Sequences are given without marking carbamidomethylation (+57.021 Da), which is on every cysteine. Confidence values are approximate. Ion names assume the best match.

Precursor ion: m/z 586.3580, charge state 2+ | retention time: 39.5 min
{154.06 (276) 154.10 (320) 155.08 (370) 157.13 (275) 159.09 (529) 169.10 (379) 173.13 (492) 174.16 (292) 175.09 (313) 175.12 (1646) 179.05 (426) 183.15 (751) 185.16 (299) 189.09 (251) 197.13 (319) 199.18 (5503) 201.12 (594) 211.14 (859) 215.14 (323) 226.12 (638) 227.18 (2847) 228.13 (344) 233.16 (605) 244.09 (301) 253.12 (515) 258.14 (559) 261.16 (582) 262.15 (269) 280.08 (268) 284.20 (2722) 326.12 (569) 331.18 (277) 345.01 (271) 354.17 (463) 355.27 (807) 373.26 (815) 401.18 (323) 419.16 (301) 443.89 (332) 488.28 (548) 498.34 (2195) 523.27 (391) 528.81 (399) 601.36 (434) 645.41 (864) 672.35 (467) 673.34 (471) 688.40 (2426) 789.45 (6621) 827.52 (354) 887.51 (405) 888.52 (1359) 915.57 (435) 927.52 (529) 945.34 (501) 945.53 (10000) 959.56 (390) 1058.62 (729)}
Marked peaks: 175.12 y1, 373.26 y3, 488.28 y4, 688.40 y6, 789.45 y7, 888.52 y8, 945.53 y9, 1058.62 y10, 227.18 b2, 284.20 b3, 927.52 y9-H2O, 199.18 a2, 173.13 int VT-CO, 189.09 int TS, 201.12 int VT, 258.14 int GVT
Candidates, best first:
1) LLGVTSLDVVR - 99%
Calculated monoisotopic mass: 1170.6972 Da | Matched intensity: 65% | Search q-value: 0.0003 | Neutral mass: 1170.701 Da | Residues the ladder does not order: S6-L7

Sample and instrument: The origin of the sample is Nicotiana benthamiana. The sample: material: leaf; treatment: biotin labelling; time: 30 min; extract: streptavidin enrichment of biotinylated proteins. Cleavage enzyme: trypsin. The mass spectrometer used was Q Exactive, with HCD as the fragmentation method.